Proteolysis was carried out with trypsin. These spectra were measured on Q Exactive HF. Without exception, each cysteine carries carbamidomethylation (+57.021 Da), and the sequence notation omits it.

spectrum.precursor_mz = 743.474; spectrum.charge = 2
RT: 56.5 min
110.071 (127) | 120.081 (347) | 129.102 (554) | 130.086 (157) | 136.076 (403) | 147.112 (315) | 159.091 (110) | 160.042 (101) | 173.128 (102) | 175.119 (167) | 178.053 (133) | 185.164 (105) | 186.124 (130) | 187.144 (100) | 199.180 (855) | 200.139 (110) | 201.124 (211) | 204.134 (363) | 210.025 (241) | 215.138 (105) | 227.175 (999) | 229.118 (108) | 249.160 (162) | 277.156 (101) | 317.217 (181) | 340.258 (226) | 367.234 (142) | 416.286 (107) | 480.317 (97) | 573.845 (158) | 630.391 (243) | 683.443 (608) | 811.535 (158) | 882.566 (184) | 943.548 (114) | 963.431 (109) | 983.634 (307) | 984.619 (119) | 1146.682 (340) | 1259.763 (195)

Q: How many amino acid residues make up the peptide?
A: Residues: 14.

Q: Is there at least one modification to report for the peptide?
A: Nope.

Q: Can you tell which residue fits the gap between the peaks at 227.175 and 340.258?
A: The gap amounts to 113.083; the matching residue is leucine or isoleucine (L/I) at residue mass 113.084.

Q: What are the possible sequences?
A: IIIYTAKPGIVIGK
Chance of being right: 0.99
Runners-up: none in contention

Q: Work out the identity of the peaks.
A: 227.18: b2, 199.18: a2, 683.44: y7, 129.10: y1-H2O, 136.08: Imm-Y, 204.13: y2, 1146.68: y11, 147.11: y1, 983.63: y10, 630.39: y12++, 340.26: b3, 1259.76: y12, 882.57: y9, 317.22: y3, 249.16: int IY-CO, 811.54: y8, 573.85: y11++, 130.09: y1-NH3, 367.23: int PGIV, 186.12: y2-H2O, 200.14: int AK, 416.29: y4, 277.16: int IY, 480.32: int PGIVI